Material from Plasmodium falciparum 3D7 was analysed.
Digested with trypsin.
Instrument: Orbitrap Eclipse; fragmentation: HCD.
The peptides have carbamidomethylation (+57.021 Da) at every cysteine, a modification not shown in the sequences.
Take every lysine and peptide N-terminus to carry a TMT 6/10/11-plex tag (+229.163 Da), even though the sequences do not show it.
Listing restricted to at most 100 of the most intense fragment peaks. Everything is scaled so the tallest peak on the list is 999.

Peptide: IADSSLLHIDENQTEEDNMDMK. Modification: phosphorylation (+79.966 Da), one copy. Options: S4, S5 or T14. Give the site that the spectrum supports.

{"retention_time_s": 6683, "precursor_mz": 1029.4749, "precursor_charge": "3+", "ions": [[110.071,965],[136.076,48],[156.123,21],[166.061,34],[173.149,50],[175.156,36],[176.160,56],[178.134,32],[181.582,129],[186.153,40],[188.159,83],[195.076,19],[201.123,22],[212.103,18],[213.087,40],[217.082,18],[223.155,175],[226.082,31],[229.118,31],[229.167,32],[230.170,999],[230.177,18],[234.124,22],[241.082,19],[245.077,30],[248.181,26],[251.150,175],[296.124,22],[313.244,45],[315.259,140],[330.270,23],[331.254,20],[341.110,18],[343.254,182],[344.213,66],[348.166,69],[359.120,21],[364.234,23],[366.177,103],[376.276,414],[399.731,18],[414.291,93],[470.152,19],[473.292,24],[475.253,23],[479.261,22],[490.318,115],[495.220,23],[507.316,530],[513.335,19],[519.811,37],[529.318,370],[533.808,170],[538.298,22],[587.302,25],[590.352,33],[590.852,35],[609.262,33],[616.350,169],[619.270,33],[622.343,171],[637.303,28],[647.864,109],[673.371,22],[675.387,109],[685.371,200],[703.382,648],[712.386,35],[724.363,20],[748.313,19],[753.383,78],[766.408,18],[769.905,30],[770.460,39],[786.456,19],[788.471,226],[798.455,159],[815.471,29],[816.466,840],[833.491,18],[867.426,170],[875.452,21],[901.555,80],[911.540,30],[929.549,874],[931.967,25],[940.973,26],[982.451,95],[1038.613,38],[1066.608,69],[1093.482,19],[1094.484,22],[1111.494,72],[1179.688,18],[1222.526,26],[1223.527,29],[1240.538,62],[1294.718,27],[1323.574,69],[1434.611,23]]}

The site turns out to be T14: IADSSLLHIDENQT[Phospho]EEDNMDMK. The ion evidence from b8²⁺ at 533.808, b6 at 816.466 and b7 at 929.549 matches a modified T14 and not a modification on S5. Placement on T14 fits b8²⁺ at 533.808, b6 at 816.466 and b7 at 929.549; placement on S4 does not.

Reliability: very high
Peak assignments: 110.071 is imm H, 201.123 is SL internal, 217.082 is DE-CO internal, 223.155 is LH-CO internal, 229.118 is ID internal, 230.170 is cleaved tag, 245.077 is DE internal, 251.150 is LH internal, 315.259 is a1, 341.110 is DEN-H2O internal, 343.254 is b1, 359.120 is DEN internal, 364.234 is LLH internal, 366.177 is HID internal, 376.276 is y1, 414.291 is b2, 479.261 is LHID internal, 495.220 is HIDE internal, 507.316 is y2, 529.318 is b3, 533.808 is b8²⁺, 590.352 is b9²⁺, 590.852 is b9²⁺ isotope, 616.350 is b4, 622.343 is y3, 647.864 is b10²⁺, 675.387 is a5, 685.371 is b5-H2O, 703.382 is b5, 712.386 is b11²⁺, 753.383 is y4, 788.471 is a6, 798.455 is b6-H2O, 816.466 is b6, 867.426 is y5, 901.555 is a7, 911.540 is b7-H2O, 929.549 is b7, 982.451 is y6, 1038.613 is a8, 1066.608 is b8, 1093.482 is y7-H2O, 1094.484 is y7-H2O isotope, 1111.494 is y7, 1179.688 is b9, 1222.526 is y8-H2O, 1223.527 is y8-H2O isotope, 1240.538 is y8, 1294.718 is b10, 1323.574 is y9-H3PO4